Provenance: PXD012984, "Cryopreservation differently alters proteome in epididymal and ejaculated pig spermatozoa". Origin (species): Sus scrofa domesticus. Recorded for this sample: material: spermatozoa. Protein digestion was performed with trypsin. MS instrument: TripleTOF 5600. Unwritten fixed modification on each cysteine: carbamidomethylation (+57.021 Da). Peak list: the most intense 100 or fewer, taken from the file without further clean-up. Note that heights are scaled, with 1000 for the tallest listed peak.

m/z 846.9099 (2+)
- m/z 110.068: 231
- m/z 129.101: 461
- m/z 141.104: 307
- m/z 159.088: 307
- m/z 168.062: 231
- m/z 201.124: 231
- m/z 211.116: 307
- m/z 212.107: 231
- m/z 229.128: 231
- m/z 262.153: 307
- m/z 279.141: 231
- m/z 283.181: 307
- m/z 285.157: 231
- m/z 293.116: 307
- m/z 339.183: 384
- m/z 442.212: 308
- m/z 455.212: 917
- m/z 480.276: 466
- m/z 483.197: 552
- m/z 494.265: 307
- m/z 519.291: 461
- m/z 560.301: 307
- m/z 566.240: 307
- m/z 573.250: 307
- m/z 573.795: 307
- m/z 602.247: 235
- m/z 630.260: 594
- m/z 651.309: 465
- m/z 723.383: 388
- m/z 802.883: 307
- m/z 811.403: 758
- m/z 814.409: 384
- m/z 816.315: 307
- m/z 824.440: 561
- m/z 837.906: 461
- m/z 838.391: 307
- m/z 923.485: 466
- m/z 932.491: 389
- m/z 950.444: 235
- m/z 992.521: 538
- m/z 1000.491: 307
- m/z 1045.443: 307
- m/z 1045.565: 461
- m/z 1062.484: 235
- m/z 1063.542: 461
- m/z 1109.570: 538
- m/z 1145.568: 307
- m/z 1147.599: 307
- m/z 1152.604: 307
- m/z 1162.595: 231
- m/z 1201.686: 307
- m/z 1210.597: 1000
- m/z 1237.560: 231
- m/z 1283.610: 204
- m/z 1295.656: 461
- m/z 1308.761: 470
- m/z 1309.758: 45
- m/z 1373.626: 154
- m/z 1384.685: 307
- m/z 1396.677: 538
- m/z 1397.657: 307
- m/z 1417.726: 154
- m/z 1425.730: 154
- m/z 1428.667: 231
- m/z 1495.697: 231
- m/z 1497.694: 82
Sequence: (-17.03)-QAYHFADLLFQNSR (good)
Modified residues: cyclisation to pyroglutamate on the N-terminus
Elemental formula: C78H109N21O22
Precursor error: -0.2 ppm
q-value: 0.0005
Precursor neutral mass: 1691.805 Da
Residues the ladder does not order: Q1-H4, F10-N12, S13-R14
Fragment annotation:
- 110.07: immonium H
- 262.15: y2
- 483.20: b4
- 630.26: b5
- 651.31: y5
- 816.32: b7
- 837.91: precursor-H2O++
- 838.39: precursor-NH3++
- 992.52: y8
- 1063.54: y9
- 1210.60: y10